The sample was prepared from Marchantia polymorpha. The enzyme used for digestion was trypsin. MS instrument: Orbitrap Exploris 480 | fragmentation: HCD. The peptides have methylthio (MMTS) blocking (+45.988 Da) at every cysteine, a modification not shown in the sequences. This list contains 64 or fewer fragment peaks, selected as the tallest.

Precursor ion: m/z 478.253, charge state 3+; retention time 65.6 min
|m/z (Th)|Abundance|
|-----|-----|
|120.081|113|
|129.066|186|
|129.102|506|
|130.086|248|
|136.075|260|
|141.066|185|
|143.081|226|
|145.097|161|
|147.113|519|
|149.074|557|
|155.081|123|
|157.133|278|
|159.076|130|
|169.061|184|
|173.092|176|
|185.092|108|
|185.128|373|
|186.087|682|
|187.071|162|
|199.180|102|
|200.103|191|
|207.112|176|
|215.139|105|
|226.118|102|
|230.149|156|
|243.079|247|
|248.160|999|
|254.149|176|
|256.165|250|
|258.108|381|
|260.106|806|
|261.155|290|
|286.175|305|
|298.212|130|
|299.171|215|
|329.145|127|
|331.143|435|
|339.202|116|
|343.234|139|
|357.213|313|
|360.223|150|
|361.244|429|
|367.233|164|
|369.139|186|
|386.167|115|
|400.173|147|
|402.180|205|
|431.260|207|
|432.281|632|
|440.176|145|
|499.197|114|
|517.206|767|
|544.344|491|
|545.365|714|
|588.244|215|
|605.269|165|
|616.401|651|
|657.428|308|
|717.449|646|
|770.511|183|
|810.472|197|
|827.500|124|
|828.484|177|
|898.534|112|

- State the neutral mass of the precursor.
  1431.737 Da, where the mass equals 3 times (m/z − 1.00728).

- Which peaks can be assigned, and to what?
  y1	147.113
y2	248.160
y3	361.244
y4	432.281
y5	545.365
y6	616.401
y7	717.449
b2	260.106
b3	331.143
b4	402.180
b5	517.206
b6	588.244
y1-H2O	129.102
y1-NH3	130.086
y2-H2O	230.149
y3-H2O	343.234
y8-H2O	827.500
y8-NH3	828.484
y9-H2O	898.534
b2-NH3	243.079
b5-H2O	499.197
internal-AA	143.081
internal-TA-CO	145.097
internal-TA-H2O	155.081
internal-AL-CO	157.133
internal-AD-CO	159.076
internal-TA	173.092
internal-AL	185.128
internal-AD	187.071
internal-QA	200.103
internal-IT	215.139
internal-ALA	256.165
internal-AAD	258.108
internal-TAL	286.175
internal-LAI	298.212
internal-AADA	329.145
internal-TALA	357.213
internal-QAAD	386.167

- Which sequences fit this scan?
  MQAADAQTALAITK [high]